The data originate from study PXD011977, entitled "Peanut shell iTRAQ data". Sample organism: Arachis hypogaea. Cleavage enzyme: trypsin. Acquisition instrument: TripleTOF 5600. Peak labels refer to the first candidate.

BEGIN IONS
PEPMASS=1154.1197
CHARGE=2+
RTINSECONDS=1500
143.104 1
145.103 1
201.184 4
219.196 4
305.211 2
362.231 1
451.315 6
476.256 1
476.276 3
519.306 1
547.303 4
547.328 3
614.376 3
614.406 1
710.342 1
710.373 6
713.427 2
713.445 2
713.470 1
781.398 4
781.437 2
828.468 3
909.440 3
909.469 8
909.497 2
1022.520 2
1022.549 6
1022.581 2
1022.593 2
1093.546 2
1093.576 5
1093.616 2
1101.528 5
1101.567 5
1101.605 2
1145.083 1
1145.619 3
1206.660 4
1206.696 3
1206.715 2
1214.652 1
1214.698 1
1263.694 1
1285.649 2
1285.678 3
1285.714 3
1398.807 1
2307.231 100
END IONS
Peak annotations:
451.315,y1
614.376,y2
713.445,y3
828.468,y4
1101.567,y7
1214.652,y8
1285.678,y9
362.231,b1
476.276,b2
547.303,b3
710.373,b4
781.398,b5
909.469,b6
1022.549,b7
1093.576,b8
1206.660,b9
1263.694,b10
519.306,a3
1145.619,prec-NH3++
2307.231,prec
305.211,intact tag
Candidate: [iTRAQ8plex]-GNAYAQIAIGTDDVYK[iTRAQ8plex] - 99%
Explained intensity: 75%
Bonds covered: 14 of 15
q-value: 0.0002
Neutral mass: 2306.225 Da
Order not fixed by the main ion series: T11-D12